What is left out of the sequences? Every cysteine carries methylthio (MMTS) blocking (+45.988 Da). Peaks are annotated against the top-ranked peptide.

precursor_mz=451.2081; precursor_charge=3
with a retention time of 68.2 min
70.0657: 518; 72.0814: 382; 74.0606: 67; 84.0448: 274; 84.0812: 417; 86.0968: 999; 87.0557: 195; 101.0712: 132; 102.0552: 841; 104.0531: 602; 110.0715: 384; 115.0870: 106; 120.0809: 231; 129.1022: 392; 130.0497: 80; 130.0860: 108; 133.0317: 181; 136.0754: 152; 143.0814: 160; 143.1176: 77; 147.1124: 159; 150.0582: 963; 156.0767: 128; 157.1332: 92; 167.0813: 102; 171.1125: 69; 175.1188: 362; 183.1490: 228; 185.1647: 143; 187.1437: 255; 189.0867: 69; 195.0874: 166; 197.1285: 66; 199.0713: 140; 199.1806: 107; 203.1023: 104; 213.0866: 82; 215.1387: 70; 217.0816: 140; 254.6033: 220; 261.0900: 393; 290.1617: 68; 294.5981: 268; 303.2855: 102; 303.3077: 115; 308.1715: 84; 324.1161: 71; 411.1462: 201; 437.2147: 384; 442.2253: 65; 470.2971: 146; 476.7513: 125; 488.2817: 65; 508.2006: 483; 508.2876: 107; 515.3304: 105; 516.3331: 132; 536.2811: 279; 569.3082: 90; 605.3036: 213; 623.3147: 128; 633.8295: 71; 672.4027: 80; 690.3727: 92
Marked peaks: 70.0657 (immonium P), 72.0814 (immonium V), 84.0448 (immonium E-H2O), 84.0812 (immonium K-NH3), 86.0968 (immonium L/I), 87.0557 (immonium N), 102.0552 (immonium E), 104.0531 (immonium M), 175.1188 (y(1)+), 254.6033 (y(4)++), 324.1161 (y(2)+), 411.1462 (y(3)+), 470.2971 (b(4)+), 508.2006 (y(4)+)
Proposed peptide: KIEVMENPSCR 98%
Modified residues: only the fixed ones; Chemical formula: C54H94N16O18S3; Backbone bonds with an ion: 5 of 10; Source protein: AT-rich interactive domain-containing protein 2 (Arid2, E9Q7E2); Location: 1256-1266; Taxon: Mus musculus

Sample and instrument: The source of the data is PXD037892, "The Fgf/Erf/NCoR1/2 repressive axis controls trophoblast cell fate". The biological material was derived from Mus musculus. Conditions of this sample: strain: TSGFP trophoblast stem cell line; material: trophoblast stem cells; genotype: Tbl1x-3xFlag overexpression; treatment: PD0325901; dose: 3 µM; extract: anti-FLAG co-immunoprecipitation of nuclear extract, on-bead digest; method: Q Exactive HF. The proteins underwent trypsin digestion. Fragmentation method: HCD.